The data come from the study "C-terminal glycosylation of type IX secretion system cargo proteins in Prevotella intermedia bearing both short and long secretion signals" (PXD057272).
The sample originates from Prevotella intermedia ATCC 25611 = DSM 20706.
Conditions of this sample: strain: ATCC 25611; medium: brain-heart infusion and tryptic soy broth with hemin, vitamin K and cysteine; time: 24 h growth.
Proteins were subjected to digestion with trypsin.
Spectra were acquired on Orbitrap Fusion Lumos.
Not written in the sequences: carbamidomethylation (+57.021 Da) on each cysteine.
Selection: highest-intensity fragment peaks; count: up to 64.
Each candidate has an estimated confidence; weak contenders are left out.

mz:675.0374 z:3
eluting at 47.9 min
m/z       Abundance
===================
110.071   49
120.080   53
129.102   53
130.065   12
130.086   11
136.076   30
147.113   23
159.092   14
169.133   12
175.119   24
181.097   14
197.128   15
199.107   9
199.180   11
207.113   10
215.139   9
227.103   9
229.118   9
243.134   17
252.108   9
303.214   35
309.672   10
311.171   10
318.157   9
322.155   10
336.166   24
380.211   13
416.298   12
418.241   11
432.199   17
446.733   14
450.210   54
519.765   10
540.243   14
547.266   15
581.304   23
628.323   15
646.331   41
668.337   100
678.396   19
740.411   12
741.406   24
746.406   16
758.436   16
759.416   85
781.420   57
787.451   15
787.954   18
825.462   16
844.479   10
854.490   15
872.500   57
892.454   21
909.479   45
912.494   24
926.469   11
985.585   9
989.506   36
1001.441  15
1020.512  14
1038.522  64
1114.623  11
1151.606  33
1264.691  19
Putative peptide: (+42.01)-VGHNPVLLLEQLSYDRK
How sure: 85%
Could also be: none in contention
Chemical formula: C91H147N25O27
Monoisotopic mass: 2022.0898 Da
Precursor error: +0.3 ppm
Share of listed intensity explained: 76%
Bonds covered: 15 of 16
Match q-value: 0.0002
Precursor neutral mass: 2022.090 Da
Residues the ladder does not order: V1-G2
Identified fragments: 110.071 is immonium H, 129.102 is y1-H2O, 130.086 is y1-NH3, 136.076 is immonium Y, 147.113 is y1, 169.133 is PV-CO internal, 181.097 is b2-H2O, 197.128 is PV internal, 199.107 is b2, 215.139 is LE-CO internal, 243.134 is LE internal, 252.108 is HN internal, 303.214 is y2, 311.171 is NPV internal, 318.157 is b3-H2O, 336.166 is b3, 380.211 is b7++, 418.241 is y3, 432.199 is b4-H2O, 446.733 is y7-NH3++, 450.210 is b4, 519.765 is y8++, 547.266 is b5, 581.304 is y4, 628.323 is b6-H2O, 646.331 is b6, 668.337 is y5, 741.406 is b7-H2O, 759.416 is b7, 781.420 is y6, 787.451 is y13++, 787.954 is y13++ 13C, 844.479 is y14++, 854.490 is b8-H2O, 872.500 is b8, 892.454 is y7-NH3, 909.479 is y7, 985.585 is b9, 1020.512 is y8-H2O, 1038.522 is y8, 1114.623 is b10, 1151.606 is y9, 1264.691 is y10